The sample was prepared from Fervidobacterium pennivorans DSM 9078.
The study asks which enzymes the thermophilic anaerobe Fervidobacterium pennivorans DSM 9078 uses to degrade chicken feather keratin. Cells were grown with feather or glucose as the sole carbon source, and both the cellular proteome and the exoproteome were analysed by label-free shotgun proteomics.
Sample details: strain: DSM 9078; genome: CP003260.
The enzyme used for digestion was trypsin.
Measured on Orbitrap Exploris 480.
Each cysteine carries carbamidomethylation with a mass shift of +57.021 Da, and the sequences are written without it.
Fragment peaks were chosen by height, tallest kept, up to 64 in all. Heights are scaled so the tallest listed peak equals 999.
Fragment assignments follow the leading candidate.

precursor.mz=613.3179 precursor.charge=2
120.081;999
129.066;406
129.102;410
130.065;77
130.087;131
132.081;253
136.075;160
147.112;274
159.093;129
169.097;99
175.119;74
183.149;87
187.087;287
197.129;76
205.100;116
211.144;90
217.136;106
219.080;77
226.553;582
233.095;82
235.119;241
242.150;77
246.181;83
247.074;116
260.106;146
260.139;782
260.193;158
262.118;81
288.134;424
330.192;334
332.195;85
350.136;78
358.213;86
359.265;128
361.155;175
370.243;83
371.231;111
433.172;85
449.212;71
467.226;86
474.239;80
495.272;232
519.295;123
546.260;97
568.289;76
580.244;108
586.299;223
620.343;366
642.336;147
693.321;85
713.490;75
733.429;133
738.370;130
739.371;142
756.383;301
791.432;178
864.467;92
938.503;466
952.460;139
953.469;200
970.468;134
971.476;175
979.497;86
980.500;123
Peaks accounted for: 147.112 -> y1 +K; 246.181 -> y2 +V; 359.265 -> y3 +L; 791.432 -> y7; 938.503 -> y8 +F; 288.134 -> b2 +TW; 129.102 -> y1-H2O; 130.087 -> y1-NH3; 260.139 -> a2; 350.136 -> internal FSD; 433.172 -> internal SDMV; 120.081 -> imm. F; 159.093 -> imm. W
Hits:
1. TWFSDMVLVK [99%]
Share of listed intensity explained: 35% | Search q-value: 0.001 | Source protein: Uncharacterized protein (Ferpe_1924, H9UEN0) | Position in protein: 161-170 | Termini: one end was not made by the enzyme | Order not shown by the fragments: T1-W2, S4-V7